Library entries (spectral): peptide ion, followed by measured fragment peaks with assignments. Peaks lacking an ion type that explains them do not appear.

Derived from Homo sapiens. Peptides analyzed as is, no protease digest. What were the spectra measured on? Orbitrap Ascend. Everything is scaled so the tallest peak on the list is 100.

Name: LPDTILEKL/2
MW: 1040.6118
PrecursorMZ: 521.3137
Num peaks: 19
132.102 5 y1
183.149 4 a2
211.145 2 b2
260.197 7 y2
314.134 3 int PDT
326.171 2 b3
389.238 2 y3
427.219 3 b4
502.324 5 y4
540.304 6 b5
615.408 2 y5
635.378 3 b6-H2O
669.350 3 int PDTILE
716.456 4 y6
782.428 2 b7
831.483 22 y7
910.523 12 b8
928.535 100 y8
1041.618 38 p
Reliability: 0.99

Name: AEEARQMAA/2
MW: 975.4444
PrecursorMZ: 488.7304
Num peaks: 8
161.092 13 y2
173.092 55 a2
201.087 29 b2
557.268 17 b5
647.330 33 y6
685.327 30 b6
776.372 100 y7
816.368 49 b7
Reliability: 0.99

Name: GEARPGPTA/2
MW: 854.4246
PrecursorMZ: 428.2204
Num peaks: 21
155.082 10 int PG
159.077 22 a2
187.072 16 b2
199.108 4 int PT
201.088 5 int EA
228.145 5 int AR
288.156 12 y3
374.688 5 b8-H2O^2+
382.222 5 int ARPG
414.207 32 b4
419.217 14 p-H2O^2+
424.219 6 y5-H2O
442.230 22 y5
493.251 7 b5-H2O
568.284 60 b6
580.321 16 y6-H2O
598.331 16 y6
651.359 12 y7-H2O
665.337 29 b7
669.373 100 y7
766.384 41 b8
Reliability: 0.99